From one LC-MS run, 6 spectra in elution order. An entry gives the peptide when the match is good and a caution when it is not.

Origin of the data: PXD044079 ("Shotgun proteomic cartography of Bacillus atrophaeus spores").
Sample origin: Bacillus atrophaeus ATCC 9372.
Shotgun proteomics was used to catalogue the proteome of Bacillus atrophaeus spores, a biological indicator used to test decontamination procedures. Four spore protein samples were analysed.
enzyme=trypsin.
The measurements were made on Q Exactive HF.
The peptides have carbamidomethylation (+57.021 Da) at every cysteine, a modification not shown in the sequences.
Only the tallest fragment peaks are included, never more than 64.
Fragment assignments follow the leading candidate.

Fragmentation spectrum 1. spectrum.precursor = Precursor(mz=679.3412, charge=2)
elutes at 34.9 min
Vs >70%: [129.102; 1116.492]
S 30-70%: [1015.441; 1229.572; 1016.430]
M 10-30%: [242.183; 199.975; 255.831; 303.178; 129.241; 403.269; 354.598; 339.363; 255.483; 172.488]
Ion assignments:
1116.492,y8
1015.441,y7
1229.572,y9
242.183,b2
303.178,y2
Assignment: KLTYEEYQQR
Confidence: good, 90%
Modified residues: none; Monoisotopic mass: 1356.6674 Da; Intensity explained: 46%; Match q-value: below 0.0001; Neutral mass: 1356.668 Da

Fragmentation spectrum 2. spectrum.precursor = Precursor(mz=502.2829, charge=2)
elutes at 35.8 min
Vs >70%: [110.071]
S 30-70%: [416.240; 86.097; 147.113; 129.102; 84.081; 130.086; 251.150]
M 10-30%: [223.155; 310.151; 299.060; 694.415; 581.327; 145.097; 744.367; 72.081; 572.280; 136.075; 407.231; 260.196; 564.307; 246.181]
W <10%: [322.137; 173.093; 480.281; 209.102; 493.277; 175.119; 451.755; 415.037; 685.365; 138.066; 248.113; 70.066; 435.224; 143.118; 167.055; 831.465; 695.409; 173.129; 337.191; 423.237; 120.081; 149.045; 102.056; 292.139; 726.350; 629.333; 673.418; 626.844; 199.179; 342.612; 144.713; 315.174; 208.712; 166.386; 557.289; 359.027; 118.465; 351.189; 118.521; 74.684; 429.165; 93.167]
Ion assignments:
110.071,imm(H)
416.240,y7++
86.097,imm(L/I)
147.113,y1
129.102,y1-H2O
84.081,imm(K-NH3)
130.086,y1-NH3
251.150,HL internal
223.155,HL-CO internal
310.151,b3
694.415,y6
581.327,y5
145.097,a2
744.367,b7
136.075,imm(Y)
407.231,y7-H2O++
260.196,y2
564.307,y5-NH3
322.137,TGY internal
173.093,b2
480.281,y4
209.102,AH internal
493.277,precursor-H2O++
451.755,y8++
435.224,LTGY internal
831.465,y7
423.237,b4
292.139,b3-H2O
726.350,b7-H2O
Assignment: TAHLTGYIK
Confidence: firm, 99%
Modified residues: none; Monoisotopic mass: 1002.5498 Da; Intensity explained: 75%; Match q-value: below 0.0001; Neutral mass: 1002.551 Da

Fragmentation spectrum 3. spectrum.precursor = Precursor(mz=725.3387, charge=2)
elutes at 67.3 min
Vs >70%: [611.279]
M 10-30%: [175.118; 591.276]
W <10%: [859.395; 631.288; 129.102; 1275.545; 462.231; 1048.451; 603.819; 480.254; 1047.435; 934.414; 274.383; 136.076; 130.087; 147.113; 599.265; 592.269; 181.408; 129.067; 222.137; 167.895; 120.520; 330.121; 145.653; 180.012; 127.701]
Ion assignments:
611.279,y10++
175.118,y1
591.276,y5
859.395,b7
631.288,b5
1275.545,b11
462.231,y4
934.414,y8
Assignment: IDMRDIDEATDR
Confidence: firm, 99%
Modified residues: none; Monoisotopic mass: 1448.6566 Da; Intensity explained: 70%; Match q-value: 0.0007; Neutral mass: 1448.663 Da

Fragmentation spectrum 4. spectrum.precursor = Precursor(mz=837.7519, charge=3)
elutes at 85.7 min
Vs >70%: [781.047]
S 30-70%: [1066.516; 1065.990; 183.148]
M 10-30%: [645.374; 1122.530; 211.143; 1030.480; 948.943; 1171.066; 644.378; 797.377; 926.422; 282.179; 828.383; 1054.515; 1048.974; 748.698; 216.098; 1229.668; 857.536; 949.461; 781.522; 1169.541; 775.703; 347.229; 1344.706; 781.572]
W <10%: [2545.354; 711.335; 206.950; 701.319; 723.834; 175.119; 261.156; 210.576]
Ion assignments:
781.047,y20+++
1065.990,y18++
1122.530,y19++
1030.480,y17++
948.943,y16++
1171.066,y20++
797.377,y7
926.422,y8
282.179,PLA internal
1054.515,y9
748.698,y19+++
1169.541,y10
347.229,y3
Assignment: GLPLAYNKDLQEDKEGMFDTVK
Confidence: good, 90%
Modified residues: none; Monoisotopic mass: 2510.2363 Da; Intensity explained: 50%; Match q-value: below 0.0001; Neutral mass: 2510.234 Da

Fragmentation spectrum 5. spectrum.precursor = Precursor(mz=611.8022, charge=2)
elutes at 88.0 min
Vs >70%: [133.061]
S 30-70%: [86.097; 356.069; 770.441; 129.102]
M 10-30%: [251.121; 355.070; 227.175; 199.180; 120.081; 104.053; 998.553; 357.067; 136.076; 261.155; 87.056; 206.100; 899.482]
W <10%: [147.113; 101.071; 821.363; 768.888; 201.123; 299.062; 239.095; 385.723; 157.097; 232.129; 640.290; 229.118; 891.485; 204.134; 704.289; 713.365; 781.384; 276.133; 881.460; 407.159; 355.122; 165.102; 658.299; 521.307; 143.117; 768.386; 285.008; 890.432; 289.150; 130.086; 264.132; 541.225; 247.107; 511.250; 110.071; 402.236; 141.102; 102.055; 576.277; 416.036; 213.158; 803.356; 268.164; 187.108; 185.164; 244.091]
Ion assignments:
133.061,y1
86.097,imm(L/I)
136.076,imm(Y)
87.056,imm(N)
101.071,imm(Q)
821.363,b7
232.129,y2
640.290,b6-H2O
658.299,b6
289.150,y3
402.236,y4
102.055,imm(E)
803.356,b7-H2O
268.164,b3-H2O
187.108,b2
Assignment: VSVEDQYIGVN
Confidence: firm, 99%
Modified residues: none; Monoisotopic mass: 1221.5877 Da; Intensity explained: 33%; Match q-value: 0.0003; Neutral mass: 1221.590 Da

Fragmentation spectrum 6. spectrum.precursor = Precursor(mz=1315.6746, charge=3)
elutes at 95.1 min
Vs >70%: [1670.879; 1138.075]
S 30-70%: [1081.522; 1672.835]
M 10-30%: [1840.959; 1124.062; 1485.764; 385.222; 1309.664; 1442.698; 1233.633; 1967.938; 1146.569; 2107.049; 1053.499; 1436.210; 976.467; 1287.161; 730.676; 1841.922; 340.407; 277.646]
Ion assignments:
1670.879,y15
1138.075,b24++
1081.522,b23++
1840.959,y17
385.222,y3
1309.664,y25++
1442.698,b15
1967.938,b21
1146.569,y10
976.467,y8
Assignment: IGRPSELQTSGGGSDANVIAGHGIPTVNLAVGYEEIHTK
Confidence: tentative, 60%
Neutral mass: 3944.002 Da